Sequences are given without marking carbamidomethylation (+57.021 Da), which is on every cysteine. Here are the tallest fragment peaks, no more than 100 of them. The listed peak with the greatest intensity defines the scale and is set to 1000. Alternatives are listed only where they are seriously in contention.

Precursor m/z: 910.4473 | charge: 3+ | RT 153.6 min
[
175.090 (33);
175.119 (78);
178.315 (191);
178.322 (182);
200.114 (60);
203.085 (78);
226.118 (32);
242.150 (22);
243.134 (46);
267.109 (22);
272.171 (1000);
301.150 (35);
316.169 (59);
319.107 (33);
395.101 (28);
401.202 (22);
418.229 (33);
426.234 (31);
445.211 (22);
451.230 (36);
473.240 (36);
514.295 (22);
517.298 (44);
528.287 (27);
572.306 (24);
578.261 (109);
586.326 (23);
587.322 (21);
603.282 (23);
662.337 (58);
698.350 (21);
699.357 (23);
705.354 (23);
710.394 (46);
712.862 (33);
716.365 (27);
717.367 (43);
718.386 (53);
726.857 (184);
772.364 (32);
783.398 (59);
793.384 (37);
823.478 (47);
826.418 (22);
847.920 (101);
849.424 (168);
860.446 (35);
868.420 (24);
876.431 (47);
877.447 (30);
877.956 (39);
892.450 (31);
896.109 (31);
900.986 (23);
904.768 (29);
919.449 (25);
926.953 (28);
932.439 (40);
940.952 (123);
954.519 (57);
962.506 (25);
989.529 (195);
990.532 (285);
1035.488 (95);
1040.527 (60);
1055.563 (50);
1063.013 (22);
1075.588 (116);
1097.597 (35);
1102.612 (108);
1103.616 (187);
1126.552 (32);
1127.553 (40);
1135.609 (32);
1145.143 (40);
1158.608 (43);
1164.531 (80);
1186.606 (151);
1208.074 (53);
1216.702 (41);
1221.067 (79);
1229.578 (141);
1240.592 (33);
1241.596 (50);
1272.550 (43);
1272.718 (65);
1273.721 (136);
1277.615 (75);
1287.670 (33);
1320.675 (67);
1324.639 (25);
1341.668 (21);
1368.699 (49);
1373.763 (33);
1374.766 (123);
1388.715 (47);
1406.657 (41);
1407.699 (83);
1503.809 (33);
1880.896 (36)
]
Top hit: (carb)-RPTAQLLMTMHELEGEPFFADPR - 0.65; or (carb)-RPTAQLLMTMHEIEGEPFFADPR - 0.20
I/L variants: identical fragment masses.
Precursor neutral mass: 2728.320 Da
Ions assigned, assuming the first:
- y1 +R, 175.12
- y2 +P, 272.17
- y7, 849.42
- y9 +GE, 1035.49
- y10 +E, 1164.53
- y11 +L, 1277.62
- y12 +E, 1406.66
- y13++ +H, 772.36
- b1 +(carb)-R, 200.11
- b6, 710.39
- b7 +L, 823.48
- b8 +M, 954.52
- b9 +T, 1055.56
- b9++, 528.29
- b10 +M, 1186.61
- b11++ +H, 662.34
- b12++ +E, 726.86
- b13++ +L, 783.40
- b14++ +E, 847.92
- b15++ +G, 876.43
- b16 +E, 1880.90
- b16++, 940.95
- b18++ +PF, 1063.01
- b21++ +FAD, 1229.58
- y21-H2O++, 1208.07
- b16-NH3++, 932.44
- b21-NH3++, 1221.07
- a10, 1158.61
- prec-NH3+++, 904.77
- internal QL, 242.15
- internal EL, 243.13
- internal HE, 267.11
- internal TAQ, 301.15
- internal PFFAD, 578.26

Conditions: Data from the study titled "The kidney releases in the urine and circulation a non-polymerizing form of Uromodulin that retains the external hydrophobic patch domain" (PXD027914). Conditions of this sample: organism: Homo sapiens; method: Orbitrap Fusion Lumos, trypsin digest, EThcD. Protein digestion was performed with trypsin. Fragmented using HCD.